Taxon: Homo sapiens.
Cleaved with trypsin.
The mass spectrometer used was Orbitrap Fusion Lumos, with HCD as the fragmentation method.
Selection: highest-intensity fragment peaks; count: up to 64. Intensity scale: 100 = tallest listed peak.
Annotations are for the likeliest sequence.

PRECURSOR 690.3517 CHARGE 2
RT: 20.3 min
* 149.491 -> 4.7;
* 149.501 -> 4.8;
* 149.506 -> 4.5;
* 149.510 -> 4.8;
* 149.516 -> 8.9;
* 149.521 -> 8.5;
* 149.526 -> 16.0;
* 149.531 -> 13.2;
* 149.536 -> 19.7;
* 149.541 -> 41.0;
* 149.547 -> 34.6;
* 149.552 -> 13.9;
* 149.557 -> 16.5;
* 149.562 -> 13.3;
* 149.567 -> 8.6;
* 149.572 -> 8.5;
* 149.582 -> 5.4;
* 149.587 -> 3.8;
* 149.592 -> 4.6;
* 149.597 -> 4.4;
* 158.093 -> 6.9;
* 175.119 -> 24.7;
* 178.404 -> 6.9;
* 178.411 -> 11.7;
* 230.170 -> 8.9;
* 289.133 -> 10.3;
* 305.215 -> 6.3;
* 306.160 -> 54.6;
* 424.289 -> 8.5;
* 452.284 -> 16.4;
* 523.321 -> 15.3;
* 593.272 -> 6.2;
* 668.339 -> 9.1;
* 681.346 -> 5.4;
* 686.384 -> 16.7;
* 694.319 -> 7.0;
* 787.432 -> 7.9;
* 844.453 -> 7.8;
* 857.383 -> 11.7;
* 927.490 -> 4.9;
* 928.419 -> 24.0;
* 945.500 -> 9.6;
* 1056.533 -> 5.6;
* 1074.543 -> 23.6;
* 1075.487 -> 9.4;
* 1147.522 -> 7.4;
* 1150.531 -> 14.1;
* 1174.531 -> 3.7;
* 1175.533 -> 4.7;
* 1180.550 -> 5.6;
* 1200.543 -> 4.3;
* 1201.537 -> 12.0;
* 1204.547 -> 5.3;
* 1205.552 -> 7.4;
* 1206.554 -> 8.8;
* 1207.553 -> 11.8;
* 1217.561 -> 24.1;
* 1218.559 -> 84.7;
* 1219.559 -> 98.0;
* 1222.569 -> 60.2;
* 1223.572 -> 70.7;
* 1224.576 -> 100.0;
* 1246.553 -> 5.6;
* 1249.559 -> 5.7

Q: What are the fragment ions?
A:
175.119 y1
306.160 y2
593.272 y5
694.319 y6
857.383 y7
928.419 y8
452.284 b1
523.321 b2
686.384 b3
787.432 b4
844.453 b5
945.500 b6
1074.543 b7
158.093 y1-NH3
289.133 y2-NH3
927.490 b6-H2O
1056.533 b7-H2O
424.289 a1
681.346 p-H2O++
305.215 tag ion

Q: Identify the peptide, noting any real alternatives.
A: (tmtpro)-FAYTGTEMR, firm

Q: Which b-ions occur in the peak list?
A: b1, b2, b3, b4, b5, b6 and b7.

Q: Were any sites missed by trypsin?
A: No missed cleavages.

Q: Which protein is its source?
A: Lys-63-specific deubiquitinase BRCC36 (BRCC3, P46736), residues 52 to 60.

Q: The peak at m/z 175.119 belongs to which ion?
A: The peak at m/z 175.119 is assigned to y1, which represents the last residue (R), charge 1+.